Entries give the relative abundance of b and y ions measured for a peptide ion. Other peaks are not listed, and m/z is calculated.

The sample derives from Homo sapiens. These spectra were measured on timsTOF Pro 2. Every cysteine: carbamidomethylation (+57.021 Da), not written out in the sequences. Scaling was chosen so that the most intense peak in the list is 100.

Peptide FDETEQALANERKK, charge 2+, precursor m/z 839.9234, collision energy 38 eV
674.3944 64 y(5)
750.2941 100 b(6)
821.3312 62 b(7)
858.5156 59 y(7)
929.5527 77 y(8)
934.4153 67 b(8)
1057.6113 54 y(9)
1186.6538 54 y(10)
1248.5378 59 b(11)
1287.7015 44 y(11)
1404.6390 31 b(12)

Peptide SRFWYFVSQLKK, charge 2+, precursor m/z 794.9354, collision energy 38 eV
275.2078 100 y(2)
388.2918 61 y(3)
516.3504 90 y(4)
603.3824 42 y(5)
740.3515 39 b(5)
849.5193 81 y(7)
887.4199 79 b(6)
986.4883 74 b(7)
1314.6630 69 b(10)

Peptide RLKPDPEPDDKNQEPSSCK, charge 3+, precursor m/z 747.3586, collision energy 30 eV
524.7747 96 b(9)^2
539.2533 100 y(9)^2
610.3671 21 b(5)
702.8066 100 y(12)^2
815.8543 66 y(14)^2
836.4625 46 b(7)
949.4044 8 y(8)
1048.5422 65 b(9)

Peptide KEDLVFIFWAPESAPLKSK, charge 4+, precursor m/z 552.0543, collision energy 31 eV
234.1448 7 y(2)
258.1448 12 b(2)
286.6920 9 y(5)^2
322.2105 9 y(6)^2
362.2398 10 y(3)
365.7265 3 y(7)^2
366.7000 2 b(6)^2
373.1718 8 b(3)
423.2420 7 b(7)^2
430.2478 5 y(8)^2
475.3239 6 y(4)
478.7742 100 y(9)^2
486.2558 27 b(4)
496.7762 4 b(8)^2
514.2928 30 y(10)^2
572.3766 65 y(5)
585.3243 46 b(5)
589.8159 5 b(9)^2
607.3324 16 y(11)^2
625.3344 4 b(10)^2
643.4138 15 y(6)
680.8666 17 y(12)^2
730.4457 43 y(7)
732.3926 75 b(6)
737.4086 7 y(13)^2
738.3821 4 b(12)^2
810.9429 1 y(14)^2
845.4767 34 b(7)
859.4883 26 y(8)
860.4771 8 y(15)^2
865.9431 3 b(15)^2
922.4851 2 b(16)^2
956.5411 90 y(9)
974.5326 3 y(17)^2
986.5326 2 b(17)^2
992.5452 16 b(8)
1027.5782 26 y(10)
1178.6245 3 b(9)
1213.6576 3 y(11)
1249.6616 3 b(10)
1360.7260 2 y(12)
1473.8101 1 y(13)

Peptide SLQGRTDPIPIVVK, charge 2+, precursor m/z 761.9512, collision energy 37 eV
246.1812 100 y(2)
329.1819 90 b(3)
345.2496 73 y(3)
542.3045 94 b(5)
555.3865 51 y(5)
758.3792 51 b(7)
765.5233 79 y(7)
855.4319 84 b(8)
968.5160 66 b(9)
1178.6528 68 b(11)
1277.7212 70 b(12)
1376.7897 22 b(13)

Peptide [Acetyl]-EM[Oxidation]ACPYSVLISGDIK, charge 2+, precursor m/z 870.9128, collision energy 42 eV
519.2773 17 y(5)
632.3614 13 y(6)
745.4454 100 y(7)
844.5139 23 y(8)
897.3117 31 b(7)
996.3801 33 b(8)
1109.4642 64 b(9)

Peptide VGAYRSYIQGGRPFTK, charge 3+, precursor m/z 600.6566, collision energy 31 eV
399.2007 92 b(7)^2
492.2816 100 y(4)
502.2878 58 y(9)^2
519.7720 39 b(9)^2
547.2987 37 b(5)
627.3355 61 y(11)^2
634.3307 51 b(6)
648.3828 38 y(5)
654.8440 57 b(12)^2
705.3860 36 y(12)^2
705.4042 46 y(6)
762.4257 44 y(7)
776.9046 62 b(14)^2
786.9177 57 y(13)^2
797.3940 32 b(7)
822.4363 76 y(14)^2
827.4285 60 b(15)^2
850.9470 36 y(15)^2
890.4843 77 y(8)
910.4781 43 b(8)
1038.5367 59 b(9)

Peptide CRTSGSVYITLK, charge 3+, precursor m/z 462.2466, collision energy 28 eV
319.1996 75 y(5)^2
325.1398 22 b(6)^2
361.2445 62 y(3)
418.1867 17 b(3)
474.3286 30 y(4)
484.2766 44 y(9)^2
505.2188 12 b(4)
562.2402 63 b(5)
637.3920 61 y(5)
649.2722 100 b(6)
736.4603 22 y(6)
748.3406 38 b(7)
880.5139 27 y(8)
911.4040 19 b(8)
1024.4880 42 b(9)

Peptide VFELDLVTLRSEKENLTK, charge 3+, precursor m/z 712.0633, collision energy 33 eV
247.1441 55 b(2)
361.2445 34 y(3)
376.1867 61 b(3)
475.2875 55 y(4)
604.2977 47 b(5)
604.3301 51 y(5)
609.3461 55 y(10)^2
659.8699 55 y(11)^2
709.4041 52 y(12)^2
732.4250 39 y(6)
765.9299 47 b(13)^2
765.9461 85 y(13)^2
816.4502 23 b(7)
823.4596 54 y(14)^2
830.4512 74 b(14)^2
861.4677 28 y(7)
880.0016 64 y(15)^2
917.4979 36 b(8)
944.5229 97 y(16)^2
948.4996 23 y(8)
1018.0571 100 y(17)^2
1104.6007 22 y(9)

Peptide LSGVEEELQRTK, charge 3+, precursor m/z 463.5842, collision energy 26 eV
404.2616 39 y(3)
516.7697 25 y(8)^2
532.3202 49 y(4)
594.8146 51 y(10)^2
638.3306 100 y(11)^2
645.4042 25 y(5)
744.3410 53 b(7)
774.4468 33 y(6)
903.4894 43 y(7)
1032.5320 26 y(8)

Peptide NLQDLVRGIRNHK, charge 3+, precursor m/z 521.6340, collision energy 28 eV
284.1717 38 y(2)
490.2990 57 y(8)^2
546.8411 46 y(9)^2
554.3157 26 y(4)
584.3038 18 b(5)
604.3546 77 y(10)^2
668.3839 100 y(11)^2
708.8946 50 b(12)^2
724.4213 14 y(6)
724.9258 24 y(12)^2

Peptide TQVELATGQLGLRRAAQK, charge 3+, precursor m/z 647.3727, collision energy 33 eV
230.1135 21 b(2)
329.1819 50 b(3)
458.2245 42 b(4)
649.8862 81 y(12)^2
685.4048 93 y(13)^2
741.9468 64 y(14)^2
806.4681 100 y(15)^2
856.0023 69 y(16)^2
1041.5575 40 b(10)